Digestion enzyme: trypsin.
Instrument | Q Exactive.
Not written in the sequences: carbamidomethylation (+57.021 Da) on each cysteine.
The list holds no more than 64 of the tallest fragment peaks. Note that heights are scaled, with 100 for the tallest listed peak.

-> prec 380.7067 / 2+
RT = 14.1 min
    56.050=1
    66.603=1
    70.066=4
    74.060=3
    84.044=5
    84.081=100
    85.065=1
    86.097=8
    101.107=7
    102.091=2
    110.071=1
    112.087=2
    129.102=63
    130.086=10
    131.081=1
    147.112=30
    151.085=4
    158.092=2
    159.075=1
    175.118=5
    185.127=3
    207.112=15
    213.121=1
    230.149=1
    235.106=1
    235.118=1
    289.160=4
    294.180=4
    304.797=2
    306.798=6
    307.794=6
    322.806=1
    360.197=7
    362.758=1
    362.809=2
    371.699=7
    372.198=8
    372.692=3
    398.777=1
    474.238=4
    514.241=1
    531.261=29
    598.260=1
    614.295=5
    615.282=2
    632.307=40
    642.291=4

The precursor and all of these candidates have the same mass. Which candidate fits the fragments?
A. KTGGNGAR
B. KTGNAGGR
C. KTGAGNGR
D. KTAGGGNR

B fits best. Compare the matched b and y ions: 5 for A, 7 for B, 5 for C and 5 for D.

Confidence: 99%
What each peak is:
mz,ion
74.060,imm(T)
84.081,imm(K-NH3)
101.107,a1
112.087,imm(R-NH3)
158.092,y1-NH3
175.118,y1
213.121,b2-NH3
230.149,b2
289.160,y3
360.197,y4
371.699,precursor-H2O++
474.238,y5
531.261,y6
614.295,y7-H2O
615.282,y7-NH3
632.307,y7